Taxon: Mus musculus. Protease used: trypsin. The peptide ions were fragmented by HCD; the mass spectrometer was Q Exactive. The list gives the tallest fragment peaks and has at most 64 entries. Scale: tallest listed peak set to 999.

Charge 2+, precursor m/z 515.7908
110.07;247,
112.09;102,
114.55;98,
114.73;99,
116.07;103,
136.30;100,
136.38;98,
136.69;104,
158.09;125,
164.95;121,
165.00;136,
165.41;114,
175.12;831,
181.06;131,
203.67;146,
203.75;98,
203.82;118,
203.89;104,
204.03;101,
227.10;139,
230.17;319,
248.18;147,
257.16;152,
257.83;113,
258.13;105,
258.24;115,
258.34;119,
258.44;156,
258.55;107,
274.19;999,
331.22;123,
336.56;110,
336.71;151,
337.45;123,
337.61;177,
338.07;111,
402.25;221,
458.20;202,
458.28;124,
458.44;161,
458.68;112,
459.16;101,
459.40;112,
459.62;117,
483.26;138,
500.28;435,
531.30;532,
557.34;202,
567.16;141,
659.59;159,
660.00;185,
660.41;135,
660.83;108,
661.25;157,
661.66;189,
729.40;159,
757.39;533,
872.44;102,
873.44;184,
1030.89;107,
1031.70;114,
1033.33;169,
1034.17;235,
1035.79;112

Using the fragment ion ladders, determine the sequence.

In neutral form, the 2+ precursor at m/z 515.7908 has a mass of 1029.567 Da.

y series (read from the C-terminus; start 19.018, water plus a proton):
y1 175.12: +156.10 = R
y2 274.19: +99.07 = V
y4 500.28: +226.09 = a gap, perhaps E + P
Spacing between the final y ion and MH+: 530.29 = a gap (residues unknown)

b ladder, read from the N-terminal end, beginning with a proton (1.007):
b1 331.22: +330.21 = T with the terminal +229.16
b2 402.25: +71.03 = A
b3 531.30: +129.05 = E
b5 757.39: +226.09 = a gap, perhaps E + P
Beyond the last b ion, up to the whole peptide (MH+, less water): 255.17 = a gap, perhaps R + V

The steps fix [TMT6plex]-TAE[226.09 Da]VR, where a mass stands for residues that they leave open.

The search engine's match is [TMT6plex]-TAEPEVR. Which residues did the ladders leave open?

226.09 Da is PE, whose residues add up to 226.095.
Whole peptide: calculated 1029.566 Da, measured 1029.567.

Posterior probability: 0.98
Fragment annotation: {"175.12": "y1", "274.19": "y2", "500.28": "y4", "331.22": "b1", "402.25": "b2", "531.30": "b3", "757.39": "b5", "158.09": "y1-NH3", "257.16": "y2-NH3", "483.26": "y4-NH3", "729.40": "a5", "112.09": "immonium R-NH3", "230.17": "tag ion"}